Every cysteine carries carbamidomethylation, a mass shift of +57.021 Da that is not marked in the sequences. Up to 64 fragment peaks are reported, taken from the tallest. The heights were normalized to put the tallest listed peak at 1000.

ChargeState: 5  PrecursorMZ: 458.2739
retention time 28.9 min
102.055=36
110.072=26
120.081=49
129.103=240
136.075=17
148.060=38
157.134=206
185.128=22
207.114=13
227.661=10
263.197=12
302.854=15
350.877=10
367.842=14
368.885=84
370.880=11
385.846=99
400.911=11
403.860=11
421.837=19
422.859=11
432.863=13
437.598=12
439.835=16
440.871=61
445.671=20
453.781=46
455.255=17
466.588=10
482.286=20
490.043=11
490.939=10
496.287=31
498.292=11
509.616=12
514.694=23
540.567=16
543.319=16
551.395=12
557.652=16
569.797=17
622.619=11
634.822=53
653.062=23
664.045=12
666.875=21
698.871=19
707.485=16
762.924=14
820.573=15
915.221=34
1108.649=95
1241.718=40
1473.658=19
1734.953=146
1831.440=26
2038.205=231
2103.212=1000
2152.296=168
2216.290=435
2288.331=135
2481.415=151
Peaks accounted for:
- immonium E, 102.055
- y1, 148.060
- a2, 157.134
- b2, 185.128
- b4++, 227.661
- y10++, 634.822
- y16+++, 664.045
- y11++, 698.871
- y18++, 1108.649
- y14, 1734.953
- y17, 2103.212
- y18-CH4SO, 2152.296
- y18, 2216.290
Possible peptides:
1. ALIRVPLKKMKSIRETM[Oxidation]KE - 55%
2. ALIRVPLKKM[Oxidation]KSIRETMKE - 40%
Protein match: Gastricsin (Pgc, Q9D7R7)
Precursor neutral mass: 2286.333 Da

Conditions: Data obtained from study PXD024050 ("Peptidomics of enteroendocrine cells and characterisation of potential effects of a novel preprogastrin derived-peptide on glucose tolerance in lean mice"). The sample under study is from Mus musculus. A protease was not used on the sample before the peptides were measured. Mass spectrometer used: Q Exactive.